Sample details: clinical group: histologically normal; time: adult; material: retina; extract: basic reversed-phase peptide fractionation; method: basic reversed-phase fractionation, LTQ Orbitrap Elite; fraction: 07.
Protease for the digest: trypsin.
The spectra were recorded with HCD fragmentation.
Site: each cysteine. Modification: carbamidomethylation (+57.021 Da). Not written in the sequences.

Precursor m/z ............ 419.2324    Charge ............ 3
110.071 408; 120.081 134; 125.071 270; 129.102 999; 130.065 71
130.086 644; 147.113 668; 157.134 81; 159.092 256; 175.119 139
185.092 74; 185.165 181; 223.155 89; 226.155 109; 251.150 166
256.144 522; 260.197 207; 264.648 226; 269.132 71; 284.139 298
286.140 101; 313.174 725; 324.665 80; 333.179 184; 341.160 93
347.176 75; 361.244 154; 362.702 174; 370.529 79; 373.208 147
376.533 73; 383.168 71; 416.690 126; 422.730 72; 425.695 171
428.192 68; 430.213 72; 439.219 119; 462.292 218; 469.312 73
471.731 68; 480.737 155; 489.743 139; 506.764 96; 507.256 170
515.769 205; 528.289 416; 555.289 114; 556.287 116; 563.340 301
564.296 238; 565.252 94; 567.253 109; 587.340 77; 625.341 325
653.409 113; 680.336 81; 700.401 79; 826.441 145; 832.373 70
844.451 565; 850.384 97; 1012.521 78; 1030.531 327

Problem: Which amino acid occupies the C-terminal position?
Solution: It is lysine (K).

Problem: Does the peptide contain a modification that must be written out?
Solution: No modification to report.

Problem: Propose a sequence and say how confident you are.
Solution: KPWGSHTTTLK, secure

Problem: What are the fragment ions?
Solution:
147.113 → y1 +K
260.197 → y2 +L
361.244 → y3 +T
462.292 → y4 +T
563.340 → y5 +T
700.401 → y6 +H
844.451 → y8 +GS
422.730 → y8^2
1030.531 → y9 +W
515.769 → y9^2
564.296 → y10^2 +P
376.533 → y10^3
226.155 → b2 +KP
556.287 → b5 +WGS
347.176 → b6^2 +H
555.289 → b10^2
129.102 → y1-H2O
130.086 → y1-NH3
826.441 → y8-H2O
1012.521 → y9-H2O
506.764 → y9-H2O^2
507.256 → y9-NH3^2
439.219 → b8-H2O^2
489.743 → b9-H2O^2
528.289 → a5
256.144 → internal-PW-CO
284.139 → internal-PW
341.160 → internal-PWG
383.168 → internal-GSHT
428.192 → internal-PWGS
565.252 → internal-PWGSH
110.071 → imm. H
159.092 → imm. W